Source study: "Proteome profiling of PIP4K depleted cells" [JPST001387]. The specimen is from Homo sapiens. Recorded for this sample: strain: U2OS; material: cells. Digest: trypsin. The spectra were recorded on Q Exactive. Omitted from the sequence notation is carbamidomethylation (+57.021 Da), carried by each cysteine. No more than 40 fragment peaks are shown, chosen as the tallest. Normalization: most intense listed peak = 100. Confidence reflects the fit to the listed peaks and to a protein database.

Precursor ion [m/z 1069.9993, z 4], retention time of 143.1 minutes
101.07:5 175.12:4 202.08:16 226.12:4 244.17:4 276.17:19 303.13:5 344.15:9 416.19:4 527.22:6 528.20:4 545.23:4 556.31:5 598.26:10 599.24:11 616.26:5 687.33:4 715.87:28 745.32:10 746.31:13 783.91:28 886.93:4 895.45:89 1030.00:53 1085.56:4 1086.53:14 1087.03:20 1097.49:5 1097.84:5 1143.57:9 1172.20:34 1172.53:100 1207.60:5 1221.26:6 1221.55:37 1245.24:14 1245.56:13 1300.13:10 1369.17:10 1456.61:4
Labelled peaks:
- y1 +R, 175.12
- y2 +T, 276.17
- y13++, 715.87
- y16++ +PFD, 895.45
- y19++ +PGD, 1030.00
- y20++ +L, 1086.53
- y30+++, 1172.20
- b2 +SN, 202.08
- b3 +T, 303.13
- b6 +GGQ, 545.23
- b7 +A, 616.26
- y16-NH3++, 886.93
- b6-H2O, 527.22
- b6-NH3, 528.20
- b7-H2O, 598.26
- b7-NH3, 599.24
- b8-H2O, 745.32
- b8-NH3, 746.31
- internal-PQ, 226.12
- internal-TGGQ, 344.15
- immonium Q, 101.07
- y20++ iso1, 1087.03
- y30+++ iso1, 1172.53
Proposed sequence: SNTGGQAFPQCVFDHW(diox)QILPGDPFDNSSRPSQVVAETR [very low]
Precursor neutral mass: 4275.968 Da